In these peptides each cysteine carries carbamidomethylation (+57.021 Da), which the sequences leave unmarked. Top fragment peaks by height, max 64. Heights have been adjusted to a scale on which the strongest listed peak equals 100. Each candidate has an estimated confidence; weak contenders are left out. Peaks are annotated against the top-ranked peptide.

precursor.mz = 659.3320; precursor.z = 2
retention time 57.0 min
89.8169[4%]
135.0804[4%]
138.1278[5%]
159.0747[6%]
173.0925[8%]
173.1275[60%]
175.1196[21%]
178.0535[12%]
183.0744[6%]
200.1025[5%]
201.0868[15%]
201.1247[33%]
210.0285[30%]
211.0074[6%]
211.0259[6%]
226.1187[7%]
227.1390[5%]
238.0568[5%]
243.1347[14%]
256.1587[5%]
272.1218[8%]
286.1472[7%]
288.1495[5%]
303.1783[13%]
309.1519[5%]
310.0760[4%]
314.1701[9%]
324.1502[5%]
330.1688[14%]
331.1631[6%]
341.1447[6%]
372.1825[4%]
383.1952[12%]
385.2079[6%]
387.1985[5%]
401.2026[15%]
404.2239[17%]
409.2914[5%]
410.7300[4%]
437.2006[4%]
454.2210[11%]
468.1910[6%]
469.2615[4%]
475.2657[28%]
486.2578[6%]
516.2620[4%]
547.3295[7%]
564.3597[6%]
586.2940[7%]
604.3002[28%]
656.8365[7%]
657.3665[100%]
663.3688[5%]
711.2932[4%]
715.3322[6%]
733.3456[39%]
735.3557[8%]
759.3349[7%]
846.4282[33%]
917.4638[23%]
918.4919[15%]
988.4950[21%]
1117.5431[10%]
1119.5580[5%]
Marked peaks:
  175.1196 y1 +R
  303.1783 y2 +Q
  404.2239 y3 +T
  475.2657 y4 +A
  604.3002 y5 +E
  733.3456 y6 +E
  846.4282 y7 +L
  917.4638 y8 +A
  988.4950 y9 +A
  1117.5431 y10 +E
  201.1247 b2 +SL
  330.1688 b3 +E
  401.2026 b4 +A
  286.1472 y2-NH3
  387.1985 y3-NH3
  586.2940 y5-H2O
  715.3322 y6-H2O
  383.1952 b4-H2O
  454.2210 b5-H2O
  173.1275 a2
  173.0925 int. AT
  183.0744 int. EA-H2O
  201.0868 int. EA
  243.1347 int. LE
  272.1218 int. EAA
  314.1701 int. LEA
  385.2079 int. LEAA
Shortlist:
- SLEAALEEATQR, probability 0.99
PTMs: none
Intensity explained: 59%
Cleavages seen: 10 of 11
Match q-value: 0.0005
Source protein: Uncharacterized protein (CHLRE_06g268700v5, A0A2K3DN58)
Residues: 373-384
Taxon: Chlamydomonas reinhardtii

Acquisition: Material from Chlamydomonas reinhardtii was analysed. Digest: trypsin. These spectra were measured on maXis.